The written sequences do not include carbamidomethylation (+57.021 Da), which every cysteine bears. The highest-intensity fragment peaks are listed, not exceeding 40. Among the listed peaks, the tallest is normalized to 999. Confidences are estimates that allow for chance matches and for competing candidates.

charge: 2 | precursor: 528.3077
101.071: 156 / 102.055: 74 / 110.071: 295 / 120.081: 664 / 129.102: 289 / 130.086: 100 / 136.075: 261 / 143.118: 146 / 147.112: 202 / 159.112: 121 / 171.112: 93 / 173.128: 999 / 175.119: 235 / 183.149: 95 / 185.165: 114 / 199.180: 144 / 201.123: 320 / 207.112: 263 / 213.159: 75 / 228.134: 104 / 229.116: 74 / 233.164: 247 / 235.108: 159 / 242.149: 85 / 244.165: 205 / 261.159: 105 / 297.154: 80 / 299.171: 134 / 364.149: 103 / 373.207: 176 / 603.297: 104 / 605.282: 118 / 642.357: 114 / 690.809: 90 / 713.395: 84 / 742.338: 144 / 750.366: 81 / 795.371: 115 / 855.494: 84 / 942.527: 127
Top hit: ISGLQEALPK
Estimated confidence: moderate
Measured neutral mass: 1054.601 Da
Ions assigned: 173.128 is a2; 201.123 is b2; 129.102 is y1-H2O; 244.165 is y2; 147.112 is y1; 101.071 is imm Q; 299.171 is GLQ internal; 942.527 is y9; 130.086 is y1-NH3; 855.494 is y8; 102.055 is imm E

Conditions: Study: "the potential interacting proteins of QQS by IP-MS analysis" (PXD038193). Origin (species): Arabidopsis thaliana. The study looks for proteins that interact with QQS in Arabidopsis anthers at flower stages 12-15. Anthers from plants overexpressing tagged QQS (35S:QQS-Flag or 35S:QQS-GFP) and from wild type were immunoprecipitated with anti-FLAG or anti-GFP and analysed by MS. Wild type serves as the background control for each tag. Sample details: material: anthers; time: flower stage 12-15; genotype: wild type; extract: anti-FLAG immunoprecipitation. Protease used: trypsin. How were the spectra acquired? On LTQ, using HCD.